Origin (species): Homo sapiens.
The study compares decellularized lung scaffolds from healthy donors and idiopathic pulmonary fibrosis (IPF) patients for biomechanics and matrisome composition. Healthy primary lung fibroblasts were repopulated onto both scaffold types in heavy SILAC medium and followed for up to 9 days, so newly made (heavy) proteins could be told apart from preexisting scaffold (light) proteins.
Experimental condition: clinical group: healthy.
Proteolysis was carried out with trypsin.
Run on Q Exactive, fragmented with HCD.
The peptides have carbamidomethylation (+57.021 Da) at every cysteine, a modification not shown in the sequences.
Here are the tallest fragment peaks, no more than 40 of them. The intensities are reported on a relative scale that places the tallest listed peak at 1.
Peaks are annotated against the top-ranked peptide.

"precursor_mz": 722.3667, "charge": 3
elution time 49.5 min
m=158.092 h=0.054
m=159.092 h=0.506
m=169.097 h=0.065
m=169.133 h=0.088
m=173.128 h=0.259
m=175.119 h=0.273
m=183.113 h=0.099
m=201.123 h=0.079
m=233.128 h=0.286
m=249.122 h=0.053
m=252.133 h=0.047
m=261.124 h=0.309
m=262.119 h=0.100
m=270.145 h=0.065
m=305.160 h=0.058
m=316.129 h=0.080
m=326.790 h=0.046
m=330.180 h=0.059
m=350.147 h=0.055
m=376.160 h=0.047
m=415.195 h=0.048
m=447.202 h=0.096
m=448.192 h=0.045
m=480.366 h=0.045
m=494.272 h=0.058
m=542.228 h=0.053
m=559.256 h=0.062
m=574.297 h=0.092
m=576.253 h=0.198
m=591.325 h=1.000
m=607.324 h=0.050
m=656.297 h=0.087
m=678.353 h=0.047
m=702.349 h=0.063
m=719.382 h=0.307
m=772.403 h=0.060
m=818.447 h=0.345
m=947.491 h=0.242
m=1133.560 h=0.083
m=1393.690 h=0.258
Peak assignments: 175.12 y1 +R, 494.27 y4 +ATF, 591.33 y5 +P, 719.38 y6 +Q, 818.45 y7 +V, 947.49 y8 +E, 1133.56 y9 +W, 1393.69 y11 +PY, 201.12 b2 +SL, 772.40 b7, 158.09 y1-NH3, 305.16 y2-NH3, 574.30 y5-NH3, 702.35 y6-NH3, 183.11 b2-H2O, 330.18 b3-H2O, 559.26 b5-NH3, 656.30 b6-NH3, 173.13 a2, 169.10 PA internal, 233.13 PY-CO internal, 249.12 TF internal, 252.13 PAT-H2O internal, 261.12 PY internal, 262.12 FN internal, 270.15 PAT internal, 316.13 WE internal, 350.15 YW internal, 376.16 FNN internal, 415.20 WEV internal, 447.20 PYW internal, 159.09 immonium W
Peptide call: SLFNNPVPYWEVQPATFR
Assignment confidence: 99%
Molecular formula: C103H145N25O27; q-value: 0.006; Organism: Homo sapiens; Termini: one end was not made by the enzyme; Order not shown by the fragments: S1-L2, F3-V7, P8-Y9, A15-F17